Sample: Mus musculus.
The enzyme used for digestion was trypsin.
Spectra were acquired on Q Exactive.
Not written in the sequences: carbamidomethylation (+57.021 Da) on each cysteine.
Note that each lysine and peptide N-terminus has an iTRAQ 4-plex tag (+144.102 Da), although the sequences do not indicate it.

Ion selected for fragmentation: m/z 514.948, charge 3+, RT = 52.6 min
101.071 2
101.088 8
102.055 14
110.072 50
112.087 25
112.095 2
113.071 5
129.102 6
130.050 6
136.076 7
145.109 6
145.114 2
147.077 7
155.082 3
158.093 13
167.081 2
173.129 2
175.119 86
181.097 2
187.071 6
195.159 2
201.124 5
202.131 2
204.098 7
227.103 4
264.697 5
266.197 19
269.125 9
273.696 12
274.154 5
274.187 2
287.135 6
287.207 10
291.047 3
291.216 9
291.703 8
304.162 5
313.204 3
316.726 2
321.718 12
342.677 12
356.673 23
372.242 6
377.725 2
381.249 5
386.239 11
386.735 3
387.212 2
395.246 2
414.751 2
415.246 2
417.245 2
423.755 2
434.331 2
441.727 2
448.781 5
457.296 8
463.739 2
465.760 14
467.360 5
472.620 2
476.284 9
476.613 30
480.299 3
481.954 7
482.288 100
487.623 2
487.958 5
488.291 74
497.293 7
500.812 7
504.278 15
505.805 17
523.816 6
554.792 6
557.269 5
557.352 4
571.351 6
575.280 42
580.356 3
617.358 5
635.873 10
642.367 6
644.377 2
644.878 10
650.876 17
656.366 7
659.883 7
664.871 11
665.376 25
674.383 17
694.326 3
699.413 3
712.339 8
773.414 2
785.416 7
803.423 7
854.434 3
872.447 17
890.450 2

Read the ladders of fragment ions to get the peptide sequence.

The precursor at m/z 514.948, charge 3+, has a neutral mass of 1541.822 Da.

Start at 19.018 (water plus a proton) and follow the y series from the C-terminus:
y1 175.119: +156.101 = R
y2 304.162: +129.043 = E
y3 417.245: +113.083 = L/I
y4 504.278: +87.033 = S
y5 617.358: +113.080 = L/I
y6 674.383: +57.025 = G
y7 803.423: +129.040 = E
From the final y ion to the whole peptide (MH+): 739.41 = an unread stretch

What the steps support is {739.41}EGLSLER; they leave the rest open. L = Leu or Ile.

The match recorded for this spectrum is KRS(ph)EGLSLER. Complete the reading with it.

(itraq4)-K(itraq4)RS(ph) accounts for the 739.41 gap (calc. 739.399).
Total: 1541.817 Da calculated, 1541.822 Da from the precursor.

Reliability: secure
Annotation: 482.29 p-H3PO4 3+, 175.12 y1, 112.09 immonium R-NH3, 872.45 y8-H3PO4, 674.38 y6, 504.28 y4, 102.06 immonium E, 158.09 y1-NH3, 321.72 b3-H3PO4 2+, 386.24 b4-H3PO4 2+, 635.87 b9-H3PO4 2+, 287.21 b2 2+, 785.42 y7-H2O, 656.37 y6-H2O, 803.42 y7, 145.11 tag ion, 287.14 y2-NH3, 571.35 b8-H3PO4 2+, 554.79 b7-H2O 2+, 617.36 y5, 304.16 y2, 463.74 b5 2+, 417.25 y3, 414.75 b5-H3PO4 2+